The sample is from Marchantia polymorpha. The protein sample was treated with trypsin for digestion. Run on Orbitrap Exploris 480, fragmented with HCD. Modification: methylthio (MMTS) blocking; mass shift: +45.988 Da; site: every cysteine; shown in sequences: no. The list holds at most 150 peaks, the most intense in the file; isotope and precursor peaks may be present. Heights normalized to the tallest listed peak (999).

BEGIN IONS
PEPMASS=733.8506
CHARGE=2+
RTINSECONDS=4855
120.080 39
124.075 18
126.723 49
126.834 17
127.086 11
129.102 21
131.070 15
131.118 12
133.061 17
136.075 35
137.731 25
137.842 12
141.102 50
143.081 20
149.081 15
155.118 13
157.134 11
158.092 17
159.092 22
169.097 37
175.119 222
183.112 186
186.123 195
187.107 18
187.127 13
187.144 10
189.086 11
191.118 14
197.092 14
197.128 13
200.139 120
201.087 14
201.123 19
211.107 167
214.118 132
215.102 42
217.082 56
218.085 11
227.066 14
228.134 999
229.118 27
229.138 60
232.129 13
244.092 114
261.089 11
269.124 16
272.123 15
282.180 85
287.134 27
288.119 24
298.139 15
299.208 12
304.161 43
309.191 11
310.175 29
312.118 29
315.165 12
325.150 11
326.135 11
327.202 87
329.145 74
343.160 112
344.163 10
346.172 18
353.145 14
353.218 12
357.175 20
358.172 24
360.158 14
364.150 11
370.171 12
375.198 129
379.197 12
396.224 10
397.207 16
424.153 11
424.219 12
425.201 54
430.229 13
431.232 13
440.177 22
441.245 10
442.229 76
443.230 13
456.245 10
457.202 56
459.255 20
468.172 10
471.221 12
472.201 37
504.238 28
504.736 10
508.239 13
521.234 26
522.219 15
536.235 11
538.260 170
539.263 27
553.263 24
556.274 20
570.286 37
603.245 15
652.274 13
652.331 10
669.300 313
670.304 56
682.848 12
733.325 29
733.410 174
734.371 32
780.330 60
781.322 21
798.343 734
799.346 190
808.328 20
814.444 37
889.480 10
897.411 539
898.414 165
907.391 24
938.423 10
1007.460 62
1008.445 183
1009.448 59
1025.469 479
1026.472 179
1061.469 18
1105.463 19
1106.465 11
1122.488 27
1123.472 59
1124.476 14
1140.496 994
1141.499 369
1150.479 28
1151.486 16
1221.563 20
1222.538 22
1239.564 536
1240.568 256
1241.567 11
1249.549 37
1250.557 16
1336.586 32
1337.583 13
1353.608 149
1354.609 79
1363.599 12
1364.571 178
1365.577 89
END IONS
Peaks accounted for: y1 +R at 175.119, y2 +E at 304.161, y3 +A at 375.198, y4 +Y at 538.260, y5 +M at 669.300, y6 +E at 798.343, y7 +V at 897.411, y8 +Q at 1025.469, y9 +D at 1140.496, y10 +V at 1239.564, y11 +N at 1353.608, b2 +IN at 228.134, b3 +V at 327.202, b4 +D at 442.229, b5 +Q at 570.286, y1-NH3 at 158.092, y2-NH3 at 287.134, y3-NH3 at 358.172, y4-NH3 at 521.234, y5-NH3 at 652.274, y6-H2O at 780.330, y6-NH3 at 781.322, y8-H2O at 1007.460, y8-NH3 at 1008.445, y8-H2O 2+ at 504.238, y9-H2O at 1122.488, y9-NH3 at 1123.472, y10-H2O at 1221.563, y10-NH3 at 1222.538, y11-NH3 at 1336.586, b2-NH3 at 211.107, b3-H2O at 309.191, b3-NH3 at 310.175, b4-H2O at 424.219, b4-NH3 at 425.201, b5-NH3 at 553.263, b6-NH3 at 652.331, a2 at 200.139, a3 at 299.208, int. NV-CO at 186.123, int. VD-CO at 187.107, int. AE at 201.087, int. VE-CO at 201.123, int. NV at 214.118, int. VD at 215.102, int. VE at 229.118, int. DQ at 244.092, int. EM at 261.089, int. NVD at 329.145, int. VDQ at 343.160, int. QVE at 357.175, int. VEM at 360.158, int. YAE at 364.150, int. EMY at 424.153, int. NVDQ at 457.202, int. DQVE at 472.201, immonium Y at 136.075, int. NV-CO iso1 at 187.127, b2 iso1 at 229.138, int. VDQ iso1 at 344.163, b4 iso1 at 443.230, y8-H2O 2+ iso1 at 504.736, y4 iso1 at 539.263, y5 iso1 at 670.304, y6 iso1 at 799.346, y7 iso1 at 898.414, y8-NH3 iso1 at 1009.448, y8 iso1 at 1026.472, y9-NH3 iso1 at 1124.476, y9 iso1 at 1141.499, y10 iso1 at 1240.568, y10 iso2 at 1241.567, y11-NH3 iso1 at 1337.583, y11 iso1 at 1354.609
Likeliest peptide: INVDQVEMYAER (very strong)
Error: -0.3 ppm
Matched intensity: 82%
Cleavages seen: 11 of 11
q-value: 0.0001
From protein: Uncharacterized protein (AXG93_399s1250, A0A176WL04)
Taxon: Marchantia polymorpha
Neutral mass: 1465.687 Da
Order not shown by the fragments: none